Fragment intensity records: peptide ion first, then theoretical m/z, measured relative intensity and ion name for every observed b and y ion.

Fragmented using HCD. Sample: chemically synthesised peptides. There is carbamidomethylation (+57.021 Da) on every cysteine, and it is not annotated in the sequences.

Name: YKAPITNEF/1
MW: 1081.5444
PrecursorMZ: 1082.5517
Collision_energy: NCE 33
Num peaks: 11
292.166 13 b2
295.129 9 y2
363.203 17 b3
510.219 15 y4
573.340 17 b5
674.387 11 b6
720.356 100 y6
788.430 7 b7
791.393 29 y7
917.473 15 b8
919.488 5 y8

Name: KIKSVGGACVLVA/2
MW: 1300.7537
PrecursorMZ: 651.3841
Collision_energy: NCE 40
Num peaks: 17
189.123 78 y2
242.186 33 b2
335.716 5 b7^2+
370.281 29 b3
371.235 16 b8^2+
451.250 45 b9^2+
457.313 10 b4
500.784 12 b10^2+
556.382 31 b5
613.403 17 b6
670.425 22 b7
741.462 70 b8
901.492 100 b9
1000.561 74 b10
1060.582 5 y11
1113.645 24 b11
1173.666 4 y12

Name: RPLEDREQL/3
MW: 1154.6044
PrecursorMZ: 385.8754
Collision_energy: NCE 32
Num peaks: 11
132.102 27 y1
254.161 100 b2
306.161 2 b5^2+
367.245 66 b3
384.212 25 b6^2+
448.733 35 b7^2+
496.288 13 b4
512.762 24 b8^2+
611.315 15 b5
660.331 12 y5
789.374 5 y6

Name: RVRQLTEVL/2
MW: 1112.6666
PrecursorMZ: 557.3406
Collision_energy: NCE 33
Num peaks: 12
132.102 15 y1
231.170 14 y2
270.672 7 b4^2+
327.214 3 b5^2+
360.213 17 y3
377.738 5 b6^2+
412.278 4 b3
442.259 100 b7^2+
491.793 28 b8^2+
540.336 4 b4
883.511 4 b7
957.573 5 y8

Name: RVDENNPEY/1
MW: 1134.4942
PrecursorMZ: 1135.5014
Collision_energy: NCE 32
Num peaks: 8
256.177 10 b2
371.204 100 b3
408.177 20 y3
500.246 37 b4
522.219 3 y4
614.289 24 b5
728.332 60 b6
954.428 45 b8

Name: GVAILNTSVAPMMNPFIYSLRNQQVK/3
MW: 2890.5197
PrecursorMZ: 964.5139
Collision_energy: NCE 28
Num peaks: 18
157.097 7 b2
228.134 43 b3
341.218 38 b4
454.302 11 b5
669.393 3 b7
746.917 5 y12^2+
803.939 5 y13^2+
972.559 5 y8
983.505 100 y16^2+
1019.024 69 y17^2+
1068.558 28 y18^2+
1112.074 39 y19^2+
1135.622 5 y9
1162.598 26 y20^2+
1219.620 38 y21^2+
1276.162 28 y22^2+
1492.827 8 y12
1606.870 4 y13

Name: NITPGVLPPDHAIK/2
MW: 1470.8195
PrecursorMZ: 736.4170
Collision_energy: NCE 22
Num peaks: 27
147.113 2 y1
228.134 35 b2
260.197 1 y2
329.182 33 b3
331.234 1 y3
426.235 1 b4
468.293 5 y4
483.256 1 b5
523.803 1 y10^2+
572.330 100 y11^2+
582.325 11 b6
583.320 2 y5
622.854 59 y12^2+
663.364 1 b13^2+
679.396 2 y13^2+
680.373 1 y6
695.409 19 b7
777.425 45 y7
792.461 1 b8
890.509 16 y8
989.578 2 y9
1004.541 1 b10
1046.599 3 y10
1143.652 58 y11
1212.637 1 b12
1244.700 7 y12
1325.721 1 b13

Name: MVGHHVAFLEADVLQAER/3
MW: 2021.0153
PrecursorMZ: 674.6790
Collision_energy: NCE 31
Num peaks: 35
175.119 23 y1
231.116 9 b2
281.631 2 b5^2+
304.162 9 y2
308.674 2 y5^2+
331.166 7 b6^2+
366.684 28 b7^2+
375.199 32 y3
425.197 5 b4
440.218 42 b8^2+
496.760 29 b9^2+
503.257 67 y4
561.282 35 b10^2+
562.255 20 b5
596.800 11 b11^2+
616.341 100 y5
654.314 55 b12^2+
661.324 23 b6
703.848 6 b13^2+
715.410 46 y6
732.361 44 b7
799.420 2 y14^2+
830.437 70 y7
879.429 54 b8
896.460 3 y16^2+
901.474 69 y8
992.513 23 b9
1030.516 49 y9
1121.556 10 b10
1143.600 10 y10
1192.593 3 b11
1290.669 6 y11
1307.620 16 b12
1361.706 4 y12
1406.688 3 b13

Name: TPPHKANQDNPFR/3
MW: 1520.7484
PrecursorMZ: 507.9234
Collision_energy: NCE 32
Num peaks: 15
175.119 17 y1
199.108 21 b2
210.124 4 y3^2+
388.688 2 y6^2+
419.240 17 y3
533.283 17 y4
545.275 14 y9^2+
613.805 30 y10^2+
648.310 8 y5
662.331 100 y11^2+
710.858 7 y12^2+
776.369 3 y6
890.411 3 y7
961.449 11 y8
1089.544 9 y9

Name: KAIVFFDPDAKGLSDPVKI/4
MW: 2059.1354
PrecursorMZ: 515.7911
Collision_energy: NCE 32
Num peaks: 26
132.102 100 y1
200.139 10 b2
228.663 10 y4^2+
260.197 39 y2
313.223 16 b3
359.265 2 y3
412.292 38 b4
413.903 34 y12^3+
452.245 4 y13^3+
456.318 34 y4
478.792 2 y9^2+
501.268 2 y14^3+
514.311 8 y10^2+
559.360 54 b5
571.345 5 y5
571.824 8 y11^2+
620.351 48 y12^2+
658.377 4 y6
677.864 7 y13^2+
706.429 8 b6
751.398 6 y14^2+
771.461 2 y7
821.456 10 b7
828.483 8 y8
956.578 1 y9
1027.615 2 y10

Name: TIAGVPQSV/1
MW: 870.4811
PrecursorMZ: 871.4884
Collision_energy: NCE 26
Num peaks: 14
118.086 1 y1
205.118 1 y2
215.139 1 b2
286.176 1 b3
333.177 1 y3
343.198 5 b4
430.230 100 y4
442.266 5 b5
529.298 1 y5
539.319 1 b6
586.320 1 y6
657.357 3 y7
667.377 1 b7
754.409 1 b8